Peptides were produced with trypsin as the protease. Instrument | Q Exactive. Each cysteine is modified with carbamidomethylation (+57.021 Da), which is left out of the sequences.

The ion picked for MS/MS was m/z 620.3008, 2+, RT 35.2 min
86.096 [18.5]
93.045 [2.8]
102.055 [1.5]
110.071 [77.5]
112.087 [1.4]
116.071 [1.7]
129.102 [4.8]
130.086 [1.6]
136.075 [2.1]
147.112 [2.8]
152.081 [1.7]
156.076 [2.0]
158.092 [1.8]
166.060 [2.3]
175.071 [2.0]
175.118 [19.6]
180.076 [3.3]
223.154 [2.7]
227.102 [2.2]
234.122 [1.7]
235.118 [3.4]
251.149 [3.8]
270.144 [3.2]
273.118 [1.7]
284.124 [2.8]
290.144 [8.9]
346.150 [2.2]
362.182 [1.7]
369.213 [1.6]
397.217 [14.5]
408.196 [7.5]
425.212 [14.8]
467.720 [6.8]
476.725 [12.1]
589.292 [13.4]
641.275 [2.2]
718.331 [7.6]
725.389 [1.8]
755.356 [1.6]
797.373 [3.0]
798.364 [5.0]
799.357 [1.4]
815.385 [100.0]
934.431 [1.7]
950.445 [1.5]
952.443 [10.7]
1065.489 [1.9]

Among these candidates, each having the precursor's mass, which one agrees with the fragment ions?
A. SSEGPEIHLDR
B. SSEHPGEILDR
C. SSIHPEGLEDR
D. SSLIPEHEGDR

Option C, SSIHPEGLEDR.

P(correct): 0.99
Marked peaks:
- y7+, 815.385
- imm. H, 110.071
- y1+, 175.118
- imm. L/I, 86.096
- b4+, 425.212
- a4+, 397.217
- y5+, 589.292
- y8++, 476.725
- y8+, 952.443
- y2+, 290.144
- y6+, 718.331
- y7++, 408.196
- y8-H2O++, 467.720
- y7-NH3+, 798.364
- internal IH, 251.149
- internal HP, 235.118
- b3-H2O+, 270.144
- y7-H2O+, 797.373
- internal PEG, 284.124
- internal IH-CO, 223.154
- internal PEGLED, 641.275
- internal PE, 227.102
- b2+, 175.071
- y1-NH3+, 158.092
- y2-NH3+, 273.118
- y8-H2O+, 934.431
- imm. E, 102.055
- b9+, 950.445
- imm. R-NH3, 112.087